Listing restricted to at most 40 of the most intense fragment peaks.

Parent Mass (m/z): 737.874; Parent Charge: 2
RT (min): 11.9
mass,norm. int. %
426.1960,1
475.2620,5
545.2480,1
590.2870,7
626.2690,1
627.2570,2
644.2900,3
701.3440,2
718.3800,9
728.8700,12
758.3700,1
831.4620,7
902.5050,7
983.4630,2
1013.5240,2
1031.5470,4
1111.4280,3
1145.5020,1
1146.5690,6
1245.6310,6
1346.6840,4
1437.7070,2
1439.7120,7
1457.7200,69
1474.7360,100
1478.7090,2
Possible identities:
1) QTVDEALKDAQTR (confident, 99%)
Matched intensity: 68% | Bond coverage: 9 of 12 | Residues the ladder does not order: A10-R13
Labelled peaks:
426.20 → b4-H2O
475.26 → y4
590.29 → y5
626.27 → b6-H2O
627.26 → b6-NH3
644.29 → b6
701.34 → y6-NH3
718.38 → y6
728.87 → parent-H2O++
831.46 → y7
902.51 → y8
983.46 → b9-NH3
1013.52 → y9-H2O
1031.55 → y9
1146.57 → y10
1245.63 → y11
1346.68 → y12
1474.74 → parent

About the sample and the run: Cleavage enzyme: trypsin. Data acquired on timsTOF Pro.